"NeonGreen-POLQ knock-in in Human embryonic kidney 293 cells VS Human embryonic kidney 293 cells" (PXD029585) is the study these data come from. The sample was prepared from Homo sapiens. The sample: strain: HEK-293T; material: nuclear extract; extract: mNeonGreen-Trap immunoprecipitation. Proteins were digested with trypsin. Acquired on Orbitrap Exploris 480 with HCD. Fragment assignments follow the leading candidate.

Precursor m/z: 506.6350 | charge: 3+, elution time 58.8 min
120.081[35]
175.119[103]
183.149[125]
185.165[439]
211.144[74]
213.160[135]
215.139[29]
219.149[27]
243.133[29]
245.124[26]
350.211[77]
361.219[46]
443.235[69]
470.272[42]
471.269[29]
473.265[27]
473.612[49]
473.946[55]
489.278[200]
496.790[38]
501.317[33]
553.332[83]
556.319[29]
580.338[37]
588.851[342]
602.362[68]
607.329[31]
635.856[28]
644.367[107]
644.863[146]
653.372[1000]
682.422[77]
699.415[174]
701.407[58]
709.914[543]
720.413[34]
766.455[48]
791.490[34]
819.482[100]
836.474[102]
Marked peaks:
175.119 → y1 +R
361.219 → y3 +VS
489.278 → y4 +Q
602.362 → y5 +I
699.415 → y6 +P
350.211 → y6^2
836.474 → y7 +H
496.790 → y8^2 +R
553.332 → y9^2 +L
588.851 → y10^2 +A
653.372 → y11^2 +E
709.914 → y12^2 +L
473.612 → y12^3
213.160 → b2 +VL
682.422 → b6
819.482 → b7 +H
245.124 → y2-NH3
471.269 → y4-H2O
580.338 → y10-NH3^2
644.367 → y11-H2O^2
644.863 → y11-NH3^2
701.407 → y12-NH3^2
185.165 → a2
791.490 → a7
183.149 → int(PI-CO)
211.144 → int(PI)
215.139 → int(LE-CO)
243.133 → int(LE)
470.272 → int(EALR)
473.946 → y12^3+i
Suggested sequence: VLEALRHPIQVSR
How sure: confident
Modified residues: none | Elemental formula: C67H116N22O18 | Calculated monoisotopic mass: 1516.8838 Da | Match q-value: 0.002 | Neutral mass: 1516.883 Da